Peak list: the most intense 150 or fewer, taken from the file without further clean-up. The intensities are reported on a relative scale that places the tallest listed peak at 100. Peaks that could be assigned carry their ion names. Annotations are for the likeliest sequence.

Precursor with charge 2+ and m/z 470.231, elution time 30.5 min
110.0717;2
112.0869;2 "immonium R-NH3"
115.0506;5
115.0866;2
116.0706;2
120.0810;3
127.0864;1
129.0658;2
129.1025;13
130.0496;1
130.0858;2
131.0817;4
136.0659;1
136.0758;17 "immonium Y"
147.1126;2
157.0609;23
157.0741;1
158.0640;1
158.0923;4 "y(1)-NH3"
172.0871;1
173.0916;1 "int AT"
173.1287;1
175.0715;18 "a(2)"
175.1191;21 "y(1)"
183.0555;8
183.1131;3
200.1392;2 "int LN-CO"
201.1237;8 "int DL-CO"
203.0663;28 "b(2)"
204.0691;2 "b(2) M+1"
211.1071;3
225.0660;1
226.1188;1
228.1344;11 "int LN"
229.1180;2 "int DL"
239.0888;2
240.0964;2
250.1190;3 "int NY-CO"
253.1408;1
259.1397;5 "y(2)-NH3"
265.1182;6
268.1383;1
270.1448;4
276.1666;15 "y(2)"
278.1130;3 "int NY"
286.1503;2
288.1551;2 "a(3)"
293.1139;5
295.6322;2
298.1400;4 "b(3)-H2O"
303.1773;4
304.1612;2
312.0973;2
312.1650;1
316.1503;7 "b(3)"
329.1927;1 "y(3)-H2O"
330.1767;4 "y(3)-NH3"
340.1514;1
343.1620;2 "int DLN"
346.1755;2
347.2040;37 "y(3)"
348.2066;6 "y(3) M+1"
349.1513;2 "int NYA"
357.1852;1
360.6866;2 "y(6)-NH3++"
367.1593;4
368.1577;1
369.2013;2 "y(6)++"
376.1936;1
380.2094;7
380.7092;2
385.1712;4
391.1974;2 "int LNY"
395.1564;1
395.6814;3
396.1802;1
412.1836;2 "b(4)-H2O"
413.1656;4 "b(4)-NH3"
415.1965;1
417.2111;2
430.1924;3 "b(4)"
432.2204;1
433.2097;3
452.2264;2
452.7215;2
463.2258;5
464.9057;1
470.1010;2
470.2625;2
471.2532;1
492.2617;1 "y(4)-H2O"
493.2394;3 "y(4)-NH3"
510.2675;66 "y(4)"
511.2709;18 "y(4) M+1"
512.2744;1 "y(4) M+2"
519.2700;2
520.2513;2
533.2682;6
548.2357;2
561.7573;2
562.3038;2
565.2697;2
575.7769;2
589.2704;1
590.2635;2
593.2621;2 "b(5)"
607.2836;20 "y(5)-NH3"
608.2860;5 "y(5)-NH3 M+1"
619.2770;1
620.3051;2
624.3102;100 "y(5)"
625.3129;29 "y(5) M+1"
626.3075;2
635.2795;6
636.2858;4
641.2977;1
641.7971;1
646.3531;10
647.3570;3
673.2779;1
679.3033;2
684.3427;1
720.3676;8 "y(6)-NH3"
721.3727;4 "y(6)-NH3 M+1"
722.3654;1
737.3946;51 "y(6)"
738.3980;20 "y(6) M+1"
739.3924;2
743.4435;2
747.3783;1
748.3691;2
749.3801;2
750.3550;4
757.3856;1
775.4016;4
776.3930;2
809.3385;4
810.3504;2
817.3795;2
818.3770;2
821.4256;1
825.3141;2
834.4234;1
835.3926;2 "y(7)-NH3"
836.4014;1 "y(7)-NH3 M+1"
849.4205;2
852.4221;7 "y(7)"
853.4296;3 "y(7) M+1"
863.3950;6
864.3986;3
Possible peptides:
* SDLNYATR 99%
Modifications: none
Formula: C39H62N12O15
Calculated monoisotopic mass: 938.4458 Da
From protein: Eukaryotic translation initiation factor 3 subunit A (EIF3A, Q14152)
Location: 495-502
Species: Homo sapiens
Observed mass: 938.447 Da
Order taken from the database: none

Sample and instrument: Biological source: Homo sapiens. Fragmentation: HCD.